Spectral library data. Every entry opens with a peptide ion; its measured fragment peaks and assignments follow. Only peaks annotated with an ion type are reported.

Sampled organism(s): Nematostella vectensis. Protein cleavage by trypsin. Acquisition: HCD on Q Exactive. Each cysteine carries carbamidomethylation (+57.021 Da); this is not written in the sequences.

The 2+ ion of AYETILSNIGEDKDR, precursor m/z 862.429
moz=136.0757, height=33, annotation=Imm-Y
moz=175.1192, height=29, annotation=y1
moz=187.1436, height=6, annotation=internal TI-CO
moz=197.1272, height=3, annotation=internal TI-H2O
moz=207.1126, height=60, annotation=a2
moz=213.0872, height=14, annotation=internal ET-H2O
moz=215.1387, height=6, annotation=internal TI
moz=231.0967, height=9, annotation=internal ET
moz=235.1076, height=57, annotation=b2
moz=290.1440, height=6, annotation=y2
moz=293.1124, height=11, annotation=internal YE
moz=364.1490, height=22, annotation=b3
moz=376.1491, height=8, annotation=internal YET-H2O
moz=394.1602, height=3, annotation=internal YET
moz=418.2411, height=33, annotation=y3
moz=447.1874, height=48, annotation=b4-H2O
moz=465.1974, height=39, annotation=b4
moz=517.2400, height=3, annotation=y9++
moz=533.2654, height=16, annotation=y4
moz=550.2863, height=9, annotation=a5
moz=560.2719, height=35, annotation=b5-H2O
moz=573.7925, height=14, annotation=y10++
moz=578.2814, height=17, annotation=b5
moz=630.3271, height=7, annotation=y11++
moz=673.3513, height=7, annotation=b6-H2O
moz=680.8545, height=14, annotation=y12++
moz=691.3638, height=3, annotation=b6
moz=719.3319, height=45, annotation=y6
moz=736.8683, height=3, annotation=y13-NH3++
moz=745.3768, height=12, annotation=y13++
moz=745.8792, height=15, annotation=y13++ isotope
moz=832.4167, height=23, annotation=y7
moz=853.4199, height=6, annotation=precursor-H2O++
moz=853.9238, height=13, annotation=precursor-NH3++
moz=929.4374, height=3, annotation=y8-NH3
moz=946.4586, height=26, annotation=y8
moz=1016.4689, height=11, annotation=y9-NH3
moz=1033.4901, height=96, annotation=y9
moz=1129.5482, height=13, annotation=y10-NH3
moz=1146.5737, height=100, annotation=y10
moz=1259.6641, height=18, annotation=y11
moz=1360.6998, height=17, annotation=y12
moz=1489.7383, height=7, annotation=y13
How sure: secure, 99%

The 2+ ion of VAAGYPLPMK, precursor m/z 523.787
moz=84.0814, height=38, annotation=Imm-K-NH3
moz=86.0970, height=100, annotation=Imm-L/I
moz=104.0532, height=86, annotation=Imm-M
moz=129.1024, height=52, annotation=y1-H2O
moz=130.0864, height=18, annotation=y1-NH3
moz=136.0758, height=47, annotation=Imm-Y
moz=143.1179, height=38, annotation=a2
moz=147.1129, height=31, annotation=y1
moz=171.1128, height=38, annotation=b2
moz=242.1502, height=5, annotation=b3
moz=375.2057, height=31, annotation=y3
moz=585.3437, height=20, annotation=y5
moz=805.4290, height=5, annotation=y7
moz=876.4628, height=10, annotation=y8
moz=947.5114, height=6, annotation=y9
How sure: secure, 99%

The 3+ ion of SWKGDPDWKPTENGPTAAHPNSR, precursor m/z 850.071
moz=175.1186, height=7, annotation=y1
moz=213.0856, height=13, annotation=internal DP
moz=246.1237, height=51, annotation=a2
moz=262.1495, height=4, annotation=y2
moz=274.1183, height=36, annotation=b2
moz=301.1503, height=42, annotation=internal KGD
moz=305.6555, height=8, annotation=y5++
moz=315.1816, height=21, annotation=internal WK
moz=399.1683, height=19, annotation=internal PDW
moz=402.2141, height=4, annotation=b3
moz=459.2377, height=13, annotation=b4
moz=473.2464, height=91, annotation=y4
moz=475.7440, height=16, annotation=y9++
moz=504.2519, height=9, annotation=y10++
moz=527.2626, height=20, annotation=internal PDWK
moz=574.2620, height=72, annotation=b5
moz=610.3062, height=39, annotation=y5
moz=681.3420, height=25, annotation=y6
moz=715.8357, height=7, annotation=y14-H2O++
moz=716.3303, height=24, annotation=y14-NH3++
moz=724.8475, height=55, annotation=y14++
moz=752.3779, height=17, annotation=y7
moz=759.0323, height=36, annotation=y21+++
moz=780.3787, height=9, annotation=y15-NH3++
moz=786.3407, height=24, annotation=b7
moz=788.8939, height=27, annotation=y15++
moz=839.3868, height=9, annotation=b15-H2O++
moz=844.3939, height=29, annotation=precursor-NH3+++
moz=853.4238, height=12, annotation=y8
moz=873.4236, height=4, annotation=y16-NH3++
moz=873.9239, height=7, annotation=y16-NH3++ isotope
moz=881.9337, height=35, annotation=y16++
moz=882.4340, height=47, annotation=y16++ isotope
moz=950.4830, height=31, annotation=y9
moz=972.4215, height=19, annotation=b8
moz=979.4626, height=22, annotation=y18-NH3++
moz=987.9734, height=100, annotation=y18++
moz=1007.4974, height=32, annotation=y10
moz=1065.4886, height=9, annotation=y20-NH3++
moz=1073.9993, height=40, annotation=y20++
moz=1100.5227, height=15, annotation=b9
moz=1121.5465, height=22, annotation=y11
moz=1138.0408, height=17, annotation=y21++
moz=1138.5449, height=29, annotation=y21++ isotope
moz=1250.5811, height=7, annotation=y12
moz=1431.6545, height=10, annotation=y14-NH3
moz=1448.6860, height=74, annotation=y14
How sure: secure, 99%

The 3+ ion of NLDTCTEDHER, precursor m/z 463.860
moz=102.0555, height=7, annotation=Imm-E
moz=110.0717, height=42, annotation=Imm-H
moz=129.1121, height=6, annotation=Imm-R
moz=133.0433, height=29, annotation=Imm-C(cam)
moz=175.1189, height=32, annotation=y1
moz=200.1394, height=100, annotation=a2
moz=221.1136, height=6, annotation=y3++
moz=228.1335, height=9, annotation=b2
moz=304.1619, height=20, annotation=y2
moz=384.6653, height=6, annotation=y6-H2O++
moz=393.6713, height=16, annotation=y6++
moz=441.2209, height=30, annotation=y3
moz=473.6864, height=44, annotation=y7++
moz=524.2128, height=22, annotation=y8++
moz=556.2501, height=20, annotation=y4
moz=572.7195, height=17, annotation=y9-H2O++
moz=581.7272, height=37, annotation=y9++
moz=685.2881, height=22, annotation=y5
moz=786.3361, height=41, annotation=y6
moz=946.3661, height=14, annotation=y7
How sure: secure, 99%